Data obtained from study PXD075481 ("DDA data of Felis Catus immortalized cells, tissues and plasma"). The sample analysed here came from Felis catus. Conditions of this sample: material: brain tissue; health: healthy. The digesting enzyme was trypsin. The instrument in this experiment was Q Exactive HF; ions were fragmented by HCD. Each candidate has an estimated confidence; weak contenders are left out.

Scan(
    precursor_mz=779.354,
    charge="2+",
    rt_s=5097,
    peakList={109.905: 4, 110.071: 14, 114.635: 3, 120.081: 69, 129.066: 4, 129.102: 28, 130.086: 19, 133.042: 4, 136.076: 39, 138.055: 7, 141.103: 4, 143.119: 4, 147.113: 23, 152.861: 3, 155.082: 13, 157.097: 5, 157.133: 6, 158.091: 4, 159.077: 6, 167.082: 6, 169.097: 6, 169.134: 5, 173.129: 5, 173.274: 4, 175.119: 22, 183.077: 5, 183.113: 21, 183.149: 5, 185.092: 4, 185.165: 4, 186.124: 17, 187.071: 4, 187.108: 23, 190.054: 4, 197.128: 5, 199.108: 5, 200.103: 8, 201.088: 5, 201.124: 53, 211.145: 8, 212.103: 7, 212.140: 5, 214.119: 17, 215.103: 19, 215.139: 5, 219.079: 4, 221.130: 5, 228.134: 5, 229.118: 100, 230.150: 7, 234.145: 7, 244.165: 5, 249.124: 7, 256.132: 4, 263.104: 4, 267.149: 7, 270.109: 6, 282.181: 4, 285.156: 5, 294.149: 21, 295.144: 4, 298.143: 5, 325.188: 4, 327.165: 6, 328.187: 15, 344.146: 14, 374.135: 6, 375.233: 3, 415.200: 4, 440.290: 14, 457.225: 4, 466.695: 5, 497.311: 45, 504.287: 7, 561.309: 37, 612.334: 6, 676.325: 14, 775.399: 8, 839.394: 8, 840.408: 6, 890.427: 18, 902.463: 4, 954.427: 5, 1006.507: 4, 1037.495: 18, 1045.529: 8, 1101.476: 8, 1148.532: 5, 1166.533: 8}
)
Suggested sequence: IDVEFDYDGPLM[Oxidation]K - 99%
Molecular formula: C70H104N14O24S | Calculated mass: 1556.7069 Da | Explained intensity: 66% | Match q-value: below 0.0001 | Species: Felis catus
Interpreted peaks:
- 229.118: b2+
- 120.081: imm. F
- 201.124: a2+
- 497.311: y5-CH4SO+
- 136.076: imm. Y
- 561.309: y5+
- 129.102: y1-H2O+
- 147.113: y1+
- 187.108: internal DV-CO
- 294.149: y2+
- 215.103: internal DV
- 130.086: y1-NH3+
- 1037.495: y9-CH4SO+
- 890.427: y8-CH4SO+
- 328.187: b3+
- 344.146: internal DVE
- 440.290: y4-CH4SO+
- 676.325: y6+
- 155.082: internal GP
- 211.145: internal PL
- 839.394: y7+
- 775.399: y7-CH4SO+
- 1101.476: y9+
- 1166.533: y10-CH4SO+
- 230.150: y2-CH4SO+
- 504.287: y4+
- 612.334: y6-CH4SO+
- 270.109: internal DGP
- 183.149: internal PL-CO
- 954.427: y8+
- 457.225: b4+
- 415.200: internal GPLM[Oxidation]
- 263.104: internal FD